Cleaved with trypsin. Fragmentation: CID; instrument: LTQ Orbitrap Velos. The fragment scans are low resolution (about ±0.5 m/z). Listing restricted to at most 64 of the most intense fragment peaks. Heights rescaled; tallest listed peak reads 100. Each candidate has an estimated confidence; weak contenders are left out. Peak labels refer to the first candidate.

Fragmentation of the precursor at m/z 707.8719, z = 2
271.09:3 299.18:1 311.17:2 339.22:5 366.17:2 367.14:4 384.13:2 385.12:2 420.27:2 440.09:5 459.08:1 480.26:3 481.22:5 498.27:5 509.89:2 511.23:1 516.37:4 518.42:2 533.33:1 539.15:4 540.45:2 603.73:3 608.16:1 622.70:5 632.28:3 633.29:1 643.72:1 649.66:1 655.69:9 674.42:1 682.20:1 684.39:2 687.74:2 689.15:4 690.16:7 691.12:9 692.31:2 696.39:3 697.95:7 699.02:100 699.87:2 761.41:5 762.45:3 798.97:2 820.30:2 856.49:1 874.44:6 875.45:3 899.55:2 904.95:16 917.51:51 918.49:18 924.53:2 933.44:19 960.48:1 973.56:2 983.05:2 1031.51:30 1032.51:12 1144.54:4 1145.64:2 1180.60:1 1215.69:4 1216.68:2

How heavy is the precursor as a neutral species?
Subtract 1.00728 from the m/z and multiply the result by 2: 1413.729 Da.

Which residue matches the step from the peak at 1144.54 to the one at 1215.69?
The interval measures 71.15 and matches alanine (A), residue mass 71.04.

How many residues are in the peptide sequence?
Residues: 14.

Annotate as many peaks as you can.
- y4, 420.27
- y5, 533.33
- y9, 917.51
- y10, 1031.51
- y11, 1144.54
- y12, 1215.69
- b4, 384.13
- b5, 498.27
- b4-NH3, 367.14
- b5-H2O, 480.26
- b5-NH3, 481.22
- a7, 696.39
- parent-H2O++, 699.02
- y9 isotope, 918.49
- y10 isotope, 1032.51
- y11 isotope, 1145.64
- y12 isotope, 1216.68

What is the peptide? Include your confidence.
1. QAAINPEGTIMAAK (99%)

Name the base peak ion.
You are looking at parent-H2O++ at m/z 699.02, which corresponds to the whole peptide after loss of water.

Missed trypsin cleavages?
No.

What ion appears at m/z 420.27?
The annotation at m/z 420.27 is y4, which stands for the last 4 residues (MAAK), charge 1+.

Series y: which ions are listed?
y4, y5, y9, y10, y11 and y12.